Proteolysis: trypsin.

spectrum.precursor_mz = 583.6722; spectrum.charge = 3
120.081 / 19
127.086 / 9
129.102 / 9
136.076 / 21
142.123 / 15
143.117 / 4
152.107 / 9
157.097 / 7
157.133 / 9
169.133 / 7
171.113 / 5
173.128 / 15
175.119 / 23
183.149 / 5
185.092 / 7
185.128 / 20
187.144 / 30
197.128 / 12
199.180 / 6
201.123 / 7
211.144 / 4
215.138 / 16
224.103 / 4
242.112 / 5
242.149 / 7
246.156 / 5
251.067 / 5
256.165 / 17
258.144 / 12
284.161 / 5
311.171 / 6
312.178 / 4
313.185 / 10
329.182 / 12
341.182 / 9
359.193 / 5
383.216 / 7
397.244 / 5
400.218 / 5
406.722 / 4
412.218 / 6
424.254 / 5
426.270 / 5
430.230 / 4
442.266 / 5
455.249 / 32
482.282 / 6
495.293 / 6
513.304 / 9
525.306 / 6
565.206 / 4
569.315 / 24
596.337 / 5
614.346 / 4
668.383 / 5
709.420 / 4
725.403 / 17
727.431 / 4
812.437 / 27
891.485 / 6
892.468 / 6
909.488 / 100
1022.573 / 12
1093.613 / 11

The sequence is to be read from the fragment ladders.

Neutral mass 1747.995 Da (precursor m/z 583.6722, 3+).

y series read C-terminus first; origin at water plus a proton (19.018):
y1 175.119: +156.101 = R
y2 312.178: +137.059 = H
y3 383.216: +71.038 = A
y4 482.282: +99.066 = V
y5 569.315: +87.033 = S
y6 668.383: +99.068 = V
y7 725.403: +57.020 = G
y8 812.437: +87.034 = S
y9 909.488: +97.051 = P
y10 1022.573: +113.085 = L/I
y11 1093.613: +71.040 = A
Whole peptide (MH+) minus the last y ion: 655.39 = a gap, left open

We read the b series from the N-terminus, starting from a proton (1.007):
b2 215.138: +214.131 = a gap, perhaps L/I + T
b4 359.193: +144.055 = a gap, perhaps G + S
b? 727.431: +368.238 = a gap, left open

Across the two ladders, b 359.193 to the complement of y 1093.613: 297.20 = a gap, left open

Reading, N- to C-terminus: [214.131 Da][144.055 Da][297.20 Da]ALPSGVSVAHR (unresolved stretches are given as masses). Leu and Ile weigh the same, so both are written L.

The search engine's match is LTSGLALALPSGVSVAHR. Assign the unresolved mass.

- LT: calculated 214.132, observed 214.131
- SG: calculated 144.053, observed 144.055
- LAL: calculated 297.205, observed 297.20
The whole peptide comes to 1747.994 Da, against 1747.995 measured.

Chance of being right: 99%
Ion assignments:
  909.488 y9
  455.249 y9++
  187.144 a2
  812.437 y8
  569.315 y5
  175.119 y1
  185.128 int LA
  256.165 int ALA
  725.403 y7
  215.138 b2
  258.144 int SGL
  197.128 b2-H2O
  329.182 int SGLA
  1022.573 y10
  1093.613 y11
  341.182 b4-H2O
  157.133 int LA-CO
  129.102 int GV-CO
  185.092 int PS
  383.216 y3
  242.149 int GLA
  157.097 int GV
  525.306 b6-H2O
  892.468 y9-NH3
  891.485 y9-H2O
  482.282 y4
  359.193 b4
  242.112 int PSG
  668.383 y6
  284.161 b3-H2O
  183.149 int LP-CO
  171.113 int GL
  143.117 int GL-CO
  224.103 int PSG-H2O
  406.722 y8++
  727.431 b8
  312.178 y2
  211.144 int LP
  709.420 b8-H2O